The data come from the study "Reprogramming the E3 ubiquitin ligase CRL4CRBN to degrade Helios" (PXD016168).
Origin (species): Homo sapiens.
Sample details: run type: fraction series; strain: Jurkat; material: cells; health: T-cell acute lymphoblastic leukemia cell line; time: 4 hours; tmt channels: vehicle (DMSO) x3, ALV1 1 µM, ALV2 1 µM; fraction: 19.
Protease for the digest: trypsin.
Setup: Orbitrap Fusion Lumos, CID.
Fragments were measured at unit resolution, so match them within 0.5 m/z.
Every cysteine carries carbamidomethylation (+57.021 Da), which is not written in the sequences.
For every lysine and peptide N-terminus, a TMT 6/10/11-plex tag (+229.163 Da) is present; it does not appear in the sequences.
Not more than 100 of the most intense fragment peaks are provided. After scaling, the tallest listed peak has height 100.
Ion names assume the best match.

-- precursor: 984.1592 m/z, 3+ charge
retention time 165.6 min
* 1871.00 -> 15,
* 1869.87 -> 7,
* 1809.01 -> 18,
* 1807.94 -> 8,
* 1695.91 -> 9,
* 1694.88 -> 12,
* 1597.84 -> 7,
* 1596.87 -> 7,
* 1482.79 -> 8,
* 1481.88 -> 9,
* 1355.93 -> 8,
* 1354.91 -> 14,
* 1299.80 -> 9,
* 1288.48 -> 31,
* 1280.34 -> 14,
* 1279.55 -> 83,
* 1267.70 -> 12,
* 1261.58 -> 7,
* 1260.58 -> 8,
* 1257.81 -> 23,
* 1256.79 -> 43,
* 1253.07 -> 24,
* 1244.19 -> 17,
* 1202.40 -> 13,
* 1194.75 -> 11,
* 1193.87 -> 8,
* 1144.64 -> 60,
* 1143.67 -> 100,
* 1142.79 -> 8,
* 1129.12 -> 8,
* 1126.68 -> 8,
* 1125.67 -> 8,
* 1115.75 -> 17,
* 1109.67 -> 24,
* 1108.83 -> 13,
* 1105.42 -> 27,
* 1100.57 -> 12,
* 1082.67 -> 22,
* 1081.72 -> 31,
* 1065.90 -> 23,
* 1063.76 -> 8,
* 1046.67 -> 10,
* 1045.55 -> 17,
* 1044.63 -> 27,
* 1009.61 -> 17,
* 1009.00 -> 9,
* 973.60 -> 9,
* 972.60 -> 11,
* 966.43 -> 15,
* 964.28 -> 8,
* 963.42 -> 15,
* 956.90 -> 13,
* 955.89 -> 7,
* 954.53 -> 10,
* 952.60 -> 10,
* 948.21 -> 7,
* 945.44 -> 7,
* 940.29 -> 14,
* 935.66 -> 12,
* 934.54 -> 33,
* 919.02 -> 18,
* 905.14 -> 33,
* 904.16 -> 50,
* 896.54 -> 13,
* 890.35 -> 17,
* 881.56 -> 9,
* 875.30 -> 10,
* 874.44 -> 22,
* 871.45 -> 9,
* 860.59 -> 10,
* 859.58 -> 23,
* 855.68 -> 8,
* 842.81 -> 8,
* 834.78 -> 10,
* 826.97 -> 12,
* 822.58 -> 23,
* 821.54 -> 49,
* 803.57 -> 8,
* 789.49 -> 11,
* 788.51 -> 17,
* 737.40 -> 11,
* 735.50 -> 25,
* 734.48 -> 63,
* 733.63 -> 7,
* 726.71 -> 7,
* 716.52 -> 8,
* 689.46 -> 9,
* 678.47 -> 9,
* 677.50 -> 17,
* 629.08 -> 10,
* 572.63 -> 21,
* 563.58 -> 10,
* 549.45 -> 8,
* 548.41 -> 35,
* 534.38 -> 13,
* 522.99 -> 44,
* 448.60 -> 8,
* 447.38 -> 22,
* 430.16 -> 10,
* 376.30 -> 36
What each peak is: y1 at 376.30, y2 at 447.38, b9(2+) at 522.99, y3 at 548.41, y3 13C at 549.45, b11(2+) at 629.08, y4 at 677.50, y4 13C at 678.47, b5 at 689.46, y5-18 at 716.52, y5 at 734.48, y5 13C at 735.50, b6 at 788.51, b6 13C at 789.49, y6-18 at 803.57, y6 at 821.54, y6 13C at 822.58, b7 at 859.58, b7 13C at 860.59, y7 at 934.54, b18(2+) at 1009.00, b9 at 1044.63, b9 13C at 1045.55, y8-18 at 1063.76, b19(2+) at 1065.90, y8 at 1081.72, y8 13C at 1082.67, b10-18 at 1125.67, b10 at 1143.67, b10 13C at 1144.64, y9 at 1194.75, b22(2+) at 1202.40, b11 at 1256.79, b11 13C at 1257.81, b24(2+) at 1288.48, y10 at 1354.91, y10 13C at 1355.93, b14 at 1481.88, b14 13C at 1482.79, b15 at 1596.87, y14 at 1694.88, y14 13C at 1695.91, y15 at 1807.94, b17 at 1869.87
Best match: AEGSDVANAVLD[Dehydrated]GADCIM[Oxidation]LSGETAK 0.70; or AEGSDVANAVLDGAD[Dehydrated]CIM[Oxidation]LSGETAK 0.15
From protein: Pyruvate kinase PKM (PKM, P14618)
Organism: Homo sapiens
Observed mass: 2949.456 Da